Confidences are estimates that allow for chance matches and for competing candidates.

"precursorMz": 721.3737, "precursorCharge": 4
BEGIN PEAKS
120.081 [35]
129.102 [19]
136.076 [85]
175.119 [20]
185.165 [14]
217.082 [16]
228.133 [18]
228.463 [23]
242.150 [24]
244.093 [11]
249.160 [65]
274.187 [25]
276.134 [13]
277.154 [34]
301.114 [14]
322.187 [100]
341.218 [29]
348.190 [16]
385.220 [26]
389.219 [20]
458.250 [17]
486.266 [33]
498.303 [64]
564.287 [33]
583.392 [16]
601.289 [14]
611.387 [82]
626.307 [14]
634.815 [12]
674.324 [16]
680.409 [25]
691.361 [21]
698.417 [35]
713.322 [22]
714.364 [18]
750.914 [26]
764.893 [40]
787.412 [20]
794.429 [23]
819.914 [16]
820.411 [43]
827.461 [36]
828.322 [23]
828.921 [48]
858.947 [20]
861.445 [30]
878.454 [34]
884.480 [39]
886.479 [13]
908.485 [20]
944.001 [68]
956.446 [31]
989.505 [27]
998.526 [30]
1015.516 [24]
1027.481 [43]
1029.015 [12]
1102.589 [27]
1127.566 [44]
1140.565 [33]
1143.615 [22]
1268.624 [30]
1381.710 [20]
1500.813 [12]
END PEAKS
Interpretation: RVEILSEGNEVQFIQLAKDFEDFR - 99%
Formula: C129H200N34O41; Mass error: +1.6 ppm; Matched intensity: 59%; Bonds covered: 18 of 23; Source protein: Rac GTPase-activating protein 1 (RACGAP1, Q9H0H5); Protein's organism: Homo sapiens; Measured neutral mass: 2881.466 Da; Stretches of unproven order: R1-E3, K18-D19, F20-D22
Explained peaks:
120.08 → b2-NH3^2
175.12 → y1
217.08 → int SE
228.13 → int VQ
242.15 → int IQ
244.09 → int NE
276.13 → int QF
301.11 → int EGN
322.19 → y2
385.22 → b3
389.22 → int QFI
498.30 → b4
564.29 → b10^2
583.39 → a5
611.39 → b5
626.31 → y10-NH3^2
634.82 → y10^2
680.41 → b6-H2O
691.36 → y11^2
698.42 → b6
713.32 → y5
764.89 → y12^2
819.91 → y13-H2O^2
820.41 → y13-NH3^2
827.46 → b7
828.92 → y13^2
878.45 → y14^2
884.48 → b8
956.45 → y7
998.53 → b9
1027.48 → y8
1127.57 → b10
1140.57 → y9
1268.62 → y10
1381.71 → y11
Likely also present: YLAVESPFLKEVLSEPWR [z=3] - b2 277.15, b3 348.19, y3 458.25, y5 674.32, y6 787.41, y7 886.48, y8 1015.52, y9 1143.62, y12 1500.81

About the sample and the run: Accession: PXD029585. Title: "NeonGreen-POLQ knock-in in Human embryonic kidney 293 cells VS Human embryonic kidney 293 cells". Sample species: Homo sapiens. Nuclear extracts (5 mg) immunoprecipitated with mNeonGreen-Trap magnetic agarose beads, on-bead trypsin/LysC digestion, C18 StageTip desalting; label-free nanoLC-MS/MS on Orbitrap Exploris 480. The sample: strain: HEK-293T; material: nuclear extract; extract: mNeonGreen-Trap immunoprecipitation. Protease: trypsin. Peptides were fragmented with HCD and the spectra were recorded on Orbitrap Exploris 480.